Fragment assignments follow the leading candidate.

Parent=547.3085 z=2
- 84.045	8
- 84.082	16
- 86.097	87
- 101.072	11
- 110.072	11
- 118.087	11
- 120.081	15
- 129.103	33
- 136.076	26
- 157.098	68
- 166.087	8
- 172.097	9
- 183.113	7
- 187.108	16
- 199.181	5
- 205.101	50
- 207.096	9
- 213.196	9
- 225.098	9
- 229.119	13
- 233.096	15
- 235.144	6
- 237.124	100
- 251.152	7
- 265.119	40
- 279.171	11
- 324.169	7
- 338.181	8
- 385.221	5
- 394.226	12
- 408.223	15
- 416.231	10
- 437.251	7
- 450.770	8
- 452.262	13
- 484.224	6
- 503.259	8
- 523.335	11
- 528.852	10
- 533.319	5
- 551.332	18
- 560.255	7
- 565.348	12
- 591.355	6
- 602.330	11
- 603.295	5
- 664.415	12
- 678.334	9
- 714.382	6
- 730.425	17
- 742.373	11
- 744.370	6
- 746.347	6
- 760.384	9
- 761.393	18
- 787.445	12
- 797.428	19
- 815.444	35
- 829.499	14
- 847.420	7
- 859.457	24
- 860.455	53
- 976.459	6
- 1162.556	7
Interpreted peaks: 166.087 y1 +F, 279.171 y2 +I, 416.231 y3 +H, 503.259 y4 +S, 602.330 y5 +V, 730.425 y6 +K, 829.499 y7 +V, 265.119 b2 +TY, 591.355 b5 +VKV, 815.444 b7 +SH, 408.223 b7++, 797.428 b7-H2O, 237.124 a2, 787.445 a7, 187.108 internal VS, 225.098 internal SH, 251.152 internal HI, 324.169 internal VSH, 338.181 internal SHI, 437.251 internal VSHI, 452.262 internal KVSH, 84.082 immonium K-NH3, 86.097 immonium L/I, 110.072 immonium H, 120.081 immonium F, 136.076 immonium Y
Sequence: TYVKVSHIF (confidence 99%)
PTMs: none | Precursor error: +5.2 ppm | Intensity explained: 50% | Bond coverage: 7 of 8 | From protein: Zinc finger protein 90 (ZNF90, Q03938) | Location: 149-157 | Species: Homo sapiens | Neutral mass: 1092.602 Da | Stretches of unproven order: T1-Y2

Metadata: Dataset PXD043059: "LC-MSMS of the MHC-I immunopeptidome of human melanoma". Material from Homo sapiens was analysed. Sample details: extract: MHC class I immunoprecipitated peptides. No digest: the peptides were measured without adding a protease. Mass spectrometer used: orbitrap.